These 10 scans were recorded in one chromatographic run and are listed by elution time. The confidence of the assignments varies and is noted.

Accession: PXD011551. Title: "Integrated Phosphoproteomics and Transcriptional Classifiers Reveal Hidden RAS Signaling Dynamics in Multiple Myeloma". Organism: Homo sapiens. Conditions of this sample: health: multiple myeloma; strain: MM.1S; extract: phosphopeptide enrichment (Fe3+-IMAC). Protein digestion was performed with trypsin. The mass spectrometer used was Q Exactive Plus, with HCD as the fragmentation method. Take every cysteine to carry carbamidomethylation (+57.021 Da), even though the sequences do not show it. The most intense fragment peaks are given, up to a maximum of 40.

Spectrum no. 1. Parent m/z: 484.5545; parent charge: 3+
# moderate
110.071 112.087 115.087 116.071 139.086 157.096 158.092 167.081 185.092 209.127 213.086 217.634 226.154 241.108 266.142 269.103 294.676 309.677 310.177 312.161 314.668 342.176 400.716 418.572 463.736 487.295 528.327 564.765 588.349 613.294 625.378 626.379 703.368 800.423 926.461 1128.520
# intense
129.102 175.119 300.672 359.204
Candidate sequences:
1. KPSDGS[+79.9663]PDTKPSR 0.98
Precursor error: -2.5 ppm
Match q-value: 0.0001
Taxon: Homo sapiens
Fragment annotation:
y1	175.12
y3	359.20
y4	487.30
y5	588.35
y5²⁺	294.68
y6	703.37
y7	800.42
y7²⁺	400.72
b2	226.15
b3²⁺	157.10
y1-NH3	158.09
y3-NH3	342.18
y9-H3PO4	926.46
y9-H3PO4²⁺	463.74
y11-H3PO4	1128.52
y11-H3PO4²⁺	564.77
y12-H3PO4²⁺	613.29
b2-NH3	209.13
int PS-H2O	167.08
int PS	185.09
int PD	213.09
Imm-R-NH3	112.09

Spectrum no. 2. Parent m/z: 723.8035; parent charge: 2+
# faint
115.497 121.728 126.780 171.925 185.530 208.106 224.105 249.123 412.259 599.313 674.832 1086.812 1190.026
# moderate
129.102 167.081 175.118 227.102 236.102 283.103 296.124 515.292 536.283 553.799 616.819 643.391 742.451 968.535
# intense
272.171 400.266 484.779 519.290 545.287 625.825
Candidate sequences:
1. SGS[+79.9663]S[+79.9663]PEVKDKPR 0.55
2. S[+79.9663]GSS[+79.9663]PEVKDKPR 0.45
Taxon: Homo sapiens
Fragment annotation, taking the likeliest candidate:
y1	175.12
y2	272.17
y3	400.27
y4	515.29
y5	643.39
y6	742.45
y8²⁺	484.78
y9-H3PO4²⁺	519.29
int PE	227.10

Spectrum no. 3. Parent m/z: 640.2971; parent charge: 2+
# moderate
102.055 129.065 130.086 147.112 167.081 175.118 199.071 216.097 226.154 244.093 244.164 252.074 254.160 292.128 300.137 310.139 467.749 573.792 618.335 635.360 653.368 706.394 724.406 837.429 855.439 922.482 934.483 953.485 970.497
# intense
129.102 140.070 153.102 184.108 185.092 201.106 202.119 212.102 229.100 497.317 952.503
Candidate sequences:
1. QTPMASS[+79.9663]PRPK 0.90
2. QTPMAS[+79.9663]SPRPK 0.10
Precursor error: +0.4 ppm
Taxon: Homo sapiens
Fragment annotation, taking the likeliest candidate:
y1	147.11
y2	244.16
y4	497.32
y1-H2O	129.10
y1-NH3	130.09
y2-H2O	226.15
y6-H3PO4	653.37
y7-H3PO4	724.41
y8-H3PO4	855.44
y9-H3PO4	952.50
b2-H2O	212.10
b3-NH3	310.14
a2	202.12
int PMA	300.14

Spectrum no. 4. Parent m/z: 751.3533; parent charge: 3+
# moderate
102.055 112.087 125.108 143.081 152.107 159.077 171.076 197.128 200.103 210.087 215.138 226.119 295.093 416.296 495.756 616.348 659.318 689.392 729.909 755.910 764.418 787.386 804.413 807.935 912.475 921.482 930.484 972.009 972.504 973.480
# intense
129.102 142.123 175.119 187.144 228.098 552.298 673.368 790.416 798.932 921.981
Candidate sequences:
1. LT[+79.9663]GSTSS[+79.9663]LNKLSVQSSGNRR 0.40
2. LTGS[+79.9663]TSS[+79.9663]LNKLSVQSSGNRR 0.30
3. LTGST[+79.9663]SS[+79.9663]LNKLSVQSSGNRR 0.20
Taxon: Homo sapiens
Fragment annotation, taking the likeliest candidate:
y1	175.12
y7	804.41
y9²⁺	495.76
y10²⁺	552.30
y11²⁺	616.35
y12²⁺	673.37
y13²⁺	729.91
y6-NH3	659.32
y7-NH3	787.39
y9-H2O	972.50
y9-NH3	973.48
y14-H3PO4²⁺	764.42
y15-H3PO4²⁺	807.94
y18-H3PO4²⁺	930.48
b2-H3PO4	197.13
Imm-R-NH3	112.09

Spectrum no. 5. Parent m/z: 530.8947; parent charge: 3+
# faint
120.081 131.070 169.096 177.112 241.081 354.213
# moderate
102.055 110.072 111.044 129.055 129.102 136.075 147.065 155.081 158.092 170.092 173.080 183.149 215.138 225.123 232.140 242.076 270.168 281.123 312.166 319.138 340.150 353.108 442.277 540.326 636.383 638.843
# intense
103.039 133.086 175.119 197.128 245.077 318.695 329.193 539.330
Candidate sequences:
1. ELDEEGS[+79.9663]DPPLPGR 0.90
Precursor error: +0.8 ppm
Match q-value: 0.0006
Taxon: Homo sapiens
Fragment annotation:
y1	175.12
y2	232.14
y3	329.19
y4	442.28
y5	539.33
y5²⁺	270.17
y6	636.38
y6²⁺	318.70
y1-NH3	158.09
y3-NH3	312.17
b2-H2O	225.12
b3-H2O	340.15
a1	102.06
a2	215.14
int PG	155.08
int DE	245.08

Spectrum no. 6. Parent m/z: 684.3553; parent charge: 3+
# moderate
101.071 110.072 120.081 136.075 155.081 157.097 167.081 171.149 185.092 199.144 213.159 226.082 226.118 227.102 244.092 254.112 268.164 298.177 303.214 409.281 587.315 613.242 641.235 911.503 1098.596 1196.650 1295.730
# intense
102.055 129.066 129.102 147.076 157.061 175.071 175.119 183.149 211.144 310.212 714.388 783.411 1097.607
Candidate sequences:
1. SSSSPLVVVSVKS[+79.9663]PNQSLR 0.90
Precursor error: -0.9 ppm
Taxon: Homo sapiens
Fragment annotation:
y1	175.12
y6	714.39
b2	175.07
y7-H3PO4	783.41
y8-H3PO4	911.50
y10-H3PO4	1097.61
y12-H3PO4	1295.73
b2-H2O	157.06
b3-H2O	244.09
a2	147.08
int SPL	298.18
int PLV	310.21
int PLVV	409.28
Imm-Q	101.07

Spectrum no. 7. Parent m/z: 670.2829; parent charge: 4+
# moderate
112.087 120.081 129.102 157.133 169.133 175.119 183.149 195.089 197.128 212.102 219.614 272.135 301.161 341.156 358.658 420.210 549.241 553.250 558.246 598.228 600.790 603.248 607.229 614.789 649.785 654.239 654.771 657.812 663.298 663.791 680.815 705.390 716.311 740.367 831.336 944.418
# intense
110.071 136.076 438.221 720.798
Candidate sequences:
1. RDS[+79.9663]FDDRGPSLNPVLDYDHGS[+79.9663]R 0.95
2. RDSFDDRGPS[+79.9663]LNPVLDYDHGS[+79.9663]R 0.05
Precursor error: +2.4 ppm
Taxon: Homo sapiens
Fragment annotation, taking the likeliest candidate:
y1	175.12
b2	272.14
b10²⁺	607.23
b12²⁺	720.80
y3-H3PO4	301.16
y4-H3PO4	438.22
y4-H3PO4²⁺	219.61
y5-H3PO4	553.25
y6-H3PO4	716.31
y6-H3PO4²⁺	358.66
y7-H3PO4	831.34
y8-H3PO4	944.42
b3-H3PO4	341.16
b5-H3PO4	603.25
b10-H3PO4²⁺	558.25
b10-H2O²⁺	598.23
b11-H3PO4²⁺	614.79
b11-H2O²⁺	654.77
int PV-CO	169.13
int HG	195.09
int PV	197.13
int NP	212.10
Imm-H	110.07
Imm-R-NH3	112.09
Imm-F	120.08
Imm-Y	136.08

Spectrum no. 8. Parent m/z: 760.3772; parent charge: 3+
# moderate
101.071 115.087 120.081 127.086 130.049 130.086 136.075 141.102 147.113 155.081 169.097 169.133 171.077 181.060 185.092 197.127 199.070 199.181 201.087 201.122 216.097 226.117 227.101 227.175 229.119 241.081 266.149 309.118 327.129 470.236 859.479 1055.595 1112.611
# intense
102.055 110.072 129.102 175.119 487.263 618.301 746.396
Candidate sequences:
1. LLS[+79.9663]TQAEESQGPVLKMPSQR 0.35
2. LLSTQAEES[+79.9663]QGPVLKMPSQR 0.35
3. LLST[+79.9663]QAEESQGPVLKMPSQR 0.20
Taxon: Homo sapiens
Fragment annotation, taking the likeliest candidate:
y1	175.12
y4	487.26
y5	618.30
y6	746.40
y7	859.48
y9	1055.60
b2	227.18
y4-NH3	470.24
a2	199.18
Imm-Q	101.07
Imm-E	102.06

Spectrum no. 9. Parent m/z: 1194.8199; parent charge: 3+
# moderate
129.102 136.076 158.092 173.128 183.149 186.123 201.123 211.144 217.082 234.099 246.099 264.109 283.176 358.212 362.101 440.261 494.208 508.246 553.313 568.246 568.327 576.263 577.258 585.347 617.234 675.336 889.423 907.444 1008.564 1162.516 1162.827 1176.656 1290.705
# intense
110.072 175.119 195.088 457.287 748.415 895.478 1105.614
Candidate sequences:
1. HGS[+79.9663]S[+79.9663]RSVVDMDLDDTDDGDDNAPLFYQPGKR 0.20
2. HGS[+79.9663]SRS[+79.9663]VVDMDLDDTDDGDDNAPLFYQPGKR 0.15
3. HGSS[+79.9663]RS[+79.9663]VVDMDLDDTDDGDDNAPLFYQPGKR 0.15
4. HGSSRS[+79.9663]VVDMDLDDT[+79.9663]DDGDDNAPLFYQPGKR 0.15
5. something unlisted 0.35
Fragment annotation, taking the likeliest candidate:
y1	175.12
y4	457.29
y5	585.35
y6	748.42
y7	895.48
y8	1008.56
y9	1105.61
y9²⁺	553.31
y10	1176.66
y11	1290.71
b2	195.09
y1-NH3	158.09
y4-NH3	440.26
y5-NH3	568.33
b3-H3PO4	264.11
b9-H3PO4²⁺	494.21
b11-H3PO4²⁺	617.23
int PL-CO	183.15
int GK	186.12
int PL	211.14
int DT	217.08
int PGK	283.18
int PLF	358.21
int DMD	362.10
Imm-H	110.07
Imm-Y	136.08

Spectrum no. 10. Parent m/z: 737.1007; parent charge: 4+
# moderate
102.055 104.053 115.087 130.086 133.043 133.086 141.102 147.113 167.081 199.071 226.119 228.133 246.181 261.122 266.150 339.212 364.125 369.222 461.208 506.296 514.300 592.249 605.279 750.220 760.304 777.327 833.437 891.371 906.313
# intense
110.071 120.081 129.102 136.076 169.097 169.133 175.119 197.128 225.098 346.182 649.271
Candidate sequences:
1. HSS[+79.9663]WGDVGVGGSLKAPVLNLNQGMDNGR 0.85
2. HS[+79.9663]SWGDVGVGGSLKAPVLNLNQGMDNGR 0.05
Precursor error: +2.9 ppm
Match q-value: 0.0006
Taxon: Homo sapiens
Fragment annotation, taking the likeliest candidate:
y1	175.12
y3	346.18
y4	461.21
y5	592.25
y6	649.27
y7	777.33
y8	891.37
b2	225.10
b6	750.22
b8	906.31
y7-NH3	760.30
Imm-M	104.05
Imm-H	110.07